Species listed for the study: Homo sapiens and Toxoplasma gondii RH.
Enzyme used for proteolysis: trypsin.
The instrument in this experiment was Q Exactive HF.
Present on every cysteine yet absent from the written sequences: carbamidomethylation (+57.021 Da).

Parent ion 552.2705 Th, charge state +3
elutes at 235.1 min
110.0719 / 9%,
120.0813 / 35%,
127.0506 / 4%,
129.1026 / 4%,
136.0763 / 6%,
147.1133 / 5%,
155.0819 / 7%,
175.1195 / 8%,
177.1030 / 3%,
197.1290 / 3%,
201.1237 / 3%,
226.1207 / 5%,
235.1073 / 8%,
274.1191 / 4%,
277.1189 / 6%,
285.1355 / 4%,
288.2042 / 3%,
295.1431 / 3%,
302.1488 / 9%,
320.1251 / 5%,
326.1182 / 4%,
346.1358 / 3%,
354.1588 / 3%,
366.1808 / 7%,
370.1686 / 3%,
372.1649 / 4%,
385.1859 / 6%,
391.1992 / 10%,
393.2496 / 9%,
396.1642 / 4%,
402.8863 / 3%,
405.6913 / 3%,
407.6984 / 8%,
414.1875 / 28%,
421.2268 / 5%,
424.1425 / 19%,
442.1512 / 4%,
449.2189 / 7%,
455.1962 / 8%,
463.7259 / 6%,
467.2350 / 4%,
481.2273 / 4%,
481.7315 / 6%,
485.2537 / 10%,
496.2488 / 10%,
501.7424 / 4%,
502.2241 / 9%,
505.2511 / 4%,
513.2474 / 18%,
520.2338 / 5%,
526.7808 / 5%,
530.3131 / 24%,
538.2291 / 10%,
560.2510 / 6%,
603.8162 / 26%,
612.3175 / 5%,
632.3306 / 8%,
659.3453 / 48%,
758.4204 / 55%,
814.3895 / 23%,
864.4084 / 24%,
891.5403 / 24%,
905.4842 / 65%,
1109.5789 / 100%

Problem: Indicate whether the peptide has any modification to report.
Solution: No, none to report.

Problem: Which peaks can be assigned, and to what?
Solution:
  147.11 y1 +K
  393.25 y3 +FV
  197.13 y3 2+
  530.31 y4 +H
  659.35 y5 +E
  758.42 y6 +V
  905.48 y7 +F
  526.78 y8 2+ +F
  1109.58 y9 +G
  603.82 y10 2+ +P
  320.13 b3 +GDF
  129.10 y1-H2O
  155.08 int. PG
  277.12 int. FE
  285.14 int. HF
  295.14 int. FF
  302.15 int. PGF
  449.22 int. PGFF
  513.25 int. FVEH
  110.07 immonium H
  120.08 immonium F

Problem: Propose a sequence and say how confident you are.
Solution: GDFEPGFFVEHFVK, probability 99%

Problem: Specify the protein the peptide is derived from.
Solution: 3-hydroxyisobutyrate dehydrogenase (BN1205_049470, B6KCA9, Toxoplasma gondii), residues 251 to 264.

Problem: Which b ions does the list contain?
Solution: b3.

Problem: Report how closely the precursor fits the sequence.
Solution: Since the calculated m/z is 552.2682, the error works out to +4.2 ppm.

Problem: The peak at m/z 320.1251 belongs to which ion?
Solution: m/z: 320.1251 | Ion: b3 | Description: the first 3 residues (GDF), charge 1+